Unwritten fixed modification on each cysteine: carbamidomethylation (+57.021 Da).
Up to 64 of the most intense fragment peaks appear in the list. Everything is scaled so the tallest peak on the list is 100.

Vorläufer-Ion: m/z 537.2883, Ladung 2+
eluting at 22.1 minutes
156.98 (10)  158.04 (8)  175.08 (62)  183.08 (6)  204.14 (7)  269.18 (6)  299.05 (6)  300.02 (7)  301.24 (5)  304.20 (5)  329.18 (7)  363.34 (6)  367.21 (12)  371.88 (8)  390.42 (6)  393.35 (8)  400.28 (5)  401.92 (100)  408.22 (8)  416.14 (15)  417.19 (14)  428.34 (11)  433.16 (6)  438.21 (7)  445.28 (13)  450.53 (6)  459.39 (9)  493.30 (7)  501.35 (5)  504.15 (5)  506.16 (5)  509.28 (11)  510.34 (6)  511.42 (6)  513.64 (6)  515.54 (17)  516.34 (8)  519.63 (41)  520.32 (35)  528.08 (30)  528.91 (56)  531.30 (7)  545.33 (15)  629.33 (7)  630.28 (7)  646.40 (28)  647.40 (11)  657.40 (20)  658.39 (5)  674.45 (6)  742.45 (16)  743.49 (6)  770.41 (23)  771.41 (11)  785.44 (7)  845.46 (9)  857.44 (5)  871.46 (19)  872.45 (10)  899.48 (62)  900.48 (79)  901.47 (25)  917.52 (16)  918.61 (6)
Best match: GVDRTQIER
Probability correct: 99%
PTMs: none
Chemical formula: C43H76N16O16
Monoisotopic mass: 1072.5625 Da
Mass error: -0.4 ppm
Bonds covered: 8 of 8
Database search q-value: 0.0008
Neutral mass: 1072.562 Da
Peak labels:
- 156.98: b2
- 175.08: y1
- 304.20: y2
- 401.92: y6(2+)
- 428.34: b4
- 459.39: y7(2+)
- 501.35: a5
- 509.28: y8(2+)
- 511.42: b5-H2O
- 545.33: y4
- 646.40: y5
- 647.40: y5 iso1
- 657.40: b6
- 658.39: b6 iso1
- 742.45: a7
- 770.41: b7
- 771.41: b7 iso1
- 785.44: y6-NH3
- 871.46: a8
- 899.48: b8
- 900.48: y7-NH3
- 901.47: y7-NH3 iso1
- 917.52: y7
- 918.61: y7 iso1

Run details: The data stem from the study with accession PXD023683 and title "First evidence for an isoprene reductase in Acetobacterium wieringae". Conditions of this sample: organism: enrichment culture (Acetobacterium wieringae and Comamonas sp.); material: cells; medium: H2/bicarbonate minimal medium; treatment: isoprene; time: 10 days. The protease here was trypsin. Instrument and fragmentation method: Orbitrap Fusion Lumos, HCD. MS2 resolution: low (0.5 m/z tolerance).